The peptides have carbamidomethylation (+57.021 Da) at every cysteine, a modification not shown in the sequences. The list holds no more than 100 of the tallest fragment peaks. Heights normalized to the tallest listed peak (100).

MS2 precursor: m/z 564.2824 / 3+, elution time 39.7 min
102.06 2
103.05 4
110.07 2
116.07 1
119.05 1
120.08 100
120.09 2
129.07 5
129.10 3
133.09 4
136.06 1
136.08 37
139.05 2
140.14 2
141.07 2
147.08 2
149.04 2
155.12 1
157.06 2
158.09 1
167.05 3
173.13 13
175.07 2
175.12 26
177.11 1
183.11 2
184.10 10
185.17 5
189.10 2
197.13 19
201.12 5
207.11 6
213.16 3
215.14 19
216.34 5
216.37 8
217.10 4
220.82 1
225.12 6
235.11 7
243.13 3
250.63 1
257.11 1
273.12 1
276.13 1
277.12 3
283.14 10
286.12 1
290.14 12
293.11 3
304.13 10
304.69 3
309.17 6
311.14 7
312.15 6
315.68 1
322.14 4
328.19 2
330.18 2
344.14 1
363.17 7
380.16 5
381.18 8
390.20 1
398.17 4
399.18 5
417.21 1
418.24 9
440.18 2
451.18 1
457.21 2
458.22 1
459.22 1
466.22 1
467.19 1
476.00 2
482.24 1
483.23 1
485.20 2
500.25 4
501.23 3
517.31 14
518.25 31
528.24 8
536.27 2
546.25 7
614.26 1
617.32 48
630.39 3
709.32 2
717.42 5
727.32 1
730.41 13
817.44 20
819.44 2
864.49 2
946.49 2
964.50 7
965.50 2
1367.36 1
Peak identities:
y1 +R: 175.12
y2 +D: 290.14
y3 +K[Succinyl]: 518.25
y4 +V: 617.32
y4++: 309.17
y5 +I: 730.41
y6 +S: 817.44
y7 +F: 964.50
b2 +EL: 243.13
b6: 727.32
y1-NH3: 158.09
y2-NH3: 273.12
y3-H2O: 500.25
y3-NH3: 501.23
y3-H2O++: 250.63
y7-H2O: 946.49
b2-H2O: 225.12
b3-H2O: 312.15
b4-H2O: 399.18
b5-H2O: 546.25
b6-H2O: 709.32
a1: 102.06
a2: 215.14
int. SS-CO: 147.08
int. SS-H2O: 157.06
int. LS-CO: 173.13
int. SS: 175.07
int. LS-H2O: 183.11
int. IV-CO: 185.17
int. LS: 201.12
int. SF-CO: 207.11
int. IV: 213.16
int. SF-H2O: 217.10
int. SF: 235.11
int. FY-CO: 283.14
int. SSF-H2O: 304.13
int. FY: 311.14
int. SSF: 322.14
int. VK[Succinyl]: 328.19
int. K[Succinyl]D: 344.14
int. SFY-H2O: 380.16
int. SFY: 398.17
int. SSFY: 485.20
F immonium: 120.08
Y immonium: 136.08
Top hit: ELSSFYFSIVK[Succinyl]DR, firm
Modifications: succinylation on K11
Precursor error: +0.2 ppm
Intensity explained: 72%
Bond coverage: 8 of 12
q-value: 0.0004
Taxon: Mus musculus
Observed mass: 1689.825 Da
Order taken from the database: E1-L2, S3-Y6

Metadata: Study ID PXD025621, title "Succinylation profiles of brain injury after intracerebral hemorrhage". Species sampled: Mus musculus. Sample conditions: strain: C57BL/6; material: brain tissue; treatment: sham (saline injection); time: 3 days after surgery; extract: succinyllysine-enriched peptides. The protease here was trypsin. Acquired on Q Exactive HF with HCD.